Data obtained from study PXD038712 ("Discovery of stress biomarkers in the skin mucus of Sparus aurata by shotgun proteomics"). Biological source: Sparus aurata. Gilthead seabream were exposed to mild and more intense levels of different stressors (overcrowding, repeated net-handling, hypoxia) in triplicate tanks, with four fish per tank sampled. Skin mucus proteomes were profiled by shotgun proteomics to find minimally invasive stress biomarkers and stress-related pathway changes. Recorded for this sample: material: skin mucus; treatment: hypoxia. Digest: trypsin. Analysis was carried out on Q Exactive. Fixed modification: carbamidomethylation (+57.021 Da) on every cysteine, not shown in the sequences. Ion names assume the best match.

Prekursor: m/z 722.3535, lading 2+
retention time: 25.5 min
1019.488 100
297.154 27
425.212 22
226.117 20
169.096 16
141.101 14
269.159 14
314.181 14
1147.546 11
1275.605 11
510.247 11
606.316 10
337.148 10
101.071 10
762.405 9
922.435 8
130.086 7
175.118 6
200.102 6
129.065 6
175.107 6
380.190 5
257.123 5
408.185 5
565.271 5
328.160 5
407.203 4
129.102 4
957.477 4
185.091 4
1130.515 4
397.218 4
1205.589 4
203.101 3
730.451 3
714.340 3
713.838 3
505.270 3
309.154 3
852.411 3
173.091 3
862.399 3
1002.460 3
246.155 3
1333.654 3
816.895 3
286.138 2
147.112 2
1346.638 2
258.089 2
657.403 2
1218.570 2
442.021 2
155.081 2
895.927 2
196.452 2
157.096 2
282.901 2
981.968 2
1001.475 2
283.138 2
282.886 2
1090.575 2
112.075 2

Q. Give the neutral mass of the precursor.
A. In daltons, 1442.692, from (m/z − 1.00728) × 2.

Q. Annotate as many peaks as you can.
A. y1 +R at 175.118, y2 +A at 246.155, y5 +SAT at 505.270, y6 +T at 606.316, y8 +GV at 762.405, y9 +C at 922.435, y10 +P at 1019.488, y10^2+ at 510.247, y11 +Q at 1147.546, y13 +GA at 1275.605, y14 +A at 1346.638, b2 +PA at 169.096, b3 +G at 226.117, b4 +A at 297.154, b5 +Q at 425.212, y10-H2O at 1001.475, y10-NH3 at 1002.460, y11-NH3 at 1130.515, y11-H2O^2+ at 565.271, b5-H2O at 407.203, b5-NH3 at 408.185, a2 at 141.101, a4 at 269.159, a5 at 397.218, precursor-NH3^2+ at 713.838, int(AG) at 129.065, int(GV-CO) at 129.102, int(AT-H2O) at 155.081, int(GV) at 157.096, int(AT) at 173.091, int(AQ) at 200.102, int(GAQ) at 257.123, int(PC) at 258.089, int(AGAQ) at 328.160, Imm-Q at 101.071, precursor-NH3^2+ iso1 at 714.340

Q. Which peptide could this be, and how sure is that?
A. PAGAQPCGVTSATAR - very strong